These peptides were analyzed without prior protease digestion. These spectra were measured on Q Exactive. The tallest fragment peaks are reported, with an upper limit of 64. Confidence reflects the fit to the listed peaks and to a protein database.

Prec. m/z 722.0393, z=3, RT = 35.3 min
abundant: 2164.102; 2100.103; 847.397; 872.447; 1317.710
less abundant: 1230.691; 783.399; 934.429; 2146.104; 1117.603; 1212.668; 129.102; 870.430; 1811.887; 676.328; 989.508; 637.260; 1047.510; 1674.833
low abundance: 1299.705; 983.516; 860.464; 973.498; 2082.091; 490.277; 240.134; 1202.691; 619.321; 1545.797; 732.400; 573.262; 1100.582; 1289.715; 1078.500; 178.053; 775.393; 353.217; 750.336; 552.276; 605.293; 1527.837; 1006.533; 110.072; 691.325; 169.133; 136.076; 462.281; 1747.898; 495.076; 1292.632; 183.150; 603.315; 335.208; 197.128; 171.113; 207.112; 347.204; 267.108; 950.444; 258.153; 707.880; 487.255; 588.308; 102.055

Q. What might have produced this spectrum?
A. (-17.03)-QKLHELQEKLSPLGEEM(+15.99)R
Confidence: high, 99%
Competing matches: none

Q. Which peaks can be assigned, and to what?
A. y(5)+ at 637.260 | y(6)+ at 750.336 | y(7)+ at 847.397 | y(8)+ at 934.429 | y(9)+ at 1047.510 | y(10)++ at 588.308 | y(13)+ at 1545.797 | y(14)+ at 1674.833 | y(15)+ at 1811.887 | b(2)+ at 240.134 | b(3)+ at 353.217 | b(4)+ at 490.277 | b(5)+ at 619.321 | b(6)+ at 732.400 | b(7)+ at 860.464 | b(8)+ at 989.508 | b(9)+ at 1117.603 | b(10)+ at 1230.691 | b(11)+ at 1317.710 | b(12)++ at 707.880 | b(13)+ at 1527.837 | y(2)-CH4SO+ at 258.153 | y(5)-CH4SO+ at 573.262 | y(7)-CH4SO+ at 783.399 | y(8)-CH4SO+ at 870.430 | y(9)-CH4SO+ at 983.516 | y(15)-CH4SO+ at 1747.898 | b(3)-H2O+ at 335.208 | b(9)-NH3+ at 1100.582 | b(10)-H2O+ at 1212.668 | b(11)-H2O+ at 1299.705 | a(4)+ at 462.281 | a(10)+ at 1202.691 | a(11)+ at 1289.715 | p+ at 2164.102 | imm. E at 102.055 | imm. H at 110.072

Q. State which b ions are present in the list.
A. b2, b3, b4, b5, b6, b7, b8, b9, b10, b11, b12 and b13.

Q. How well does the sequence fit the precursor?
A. Taking 722.0404 as the calculated m/z, the error equals -1.5 ppm.

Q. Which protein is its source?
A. Apolipoprotein A-I (APOA1, P02647), residues 156 to 173.